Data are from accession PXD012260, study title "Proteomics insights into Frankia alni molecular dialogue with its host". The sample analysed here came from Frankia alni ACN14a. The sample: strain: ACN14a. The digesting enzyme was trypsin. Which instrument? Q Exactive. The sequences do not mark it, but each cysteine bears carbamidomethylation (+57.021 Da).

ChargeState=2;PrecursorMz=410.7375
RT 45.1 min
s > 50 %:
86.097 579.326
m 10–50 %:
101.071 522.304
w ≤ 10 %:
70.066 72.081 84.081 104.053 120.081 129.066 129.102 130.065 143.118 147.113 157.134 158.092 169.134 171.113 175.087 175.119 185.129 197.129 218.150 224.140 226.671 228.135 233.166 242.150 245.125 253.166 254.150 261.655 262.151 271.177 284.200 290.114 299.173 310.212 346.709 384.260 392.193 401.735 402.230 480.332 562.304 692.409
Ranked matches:
- GALGLFSR (99%)
Molecular formula: C37H61N11O10
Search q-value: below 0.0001
Protein: Glutathionylspermidine synthase pre-ATP-grasp-like domain-containing protein (FRAAL4656, Q0RGT8)
Protein positions: 283-290
Order taken from the database: G1-A2, L5-F6
Peaks accounted for:
  86.097 imm(L/I)
  101.071 a2
  120.081 imm(F)
  129.066 b2
  143.118 int(LG-CO)
  157.134 int(AL-CO)
  158.092 y1-NH3
  171.113 int(LG)
  175.119 y1
  185.129 int(AL)
  224.140 b3-H2O
  242.150 b3
  245.125 y2-NH3
  261.655 y4^2
  262.151 y2
  271.177 a4
  284.200 int(LGL)
  299.173 b4
  346.709 y6^2
  392.193 y3-NH3
  401.735 prec-H2O^2
  522.304 y4
  562.304 y5-NH3
  579.326 y5
  692.409 y6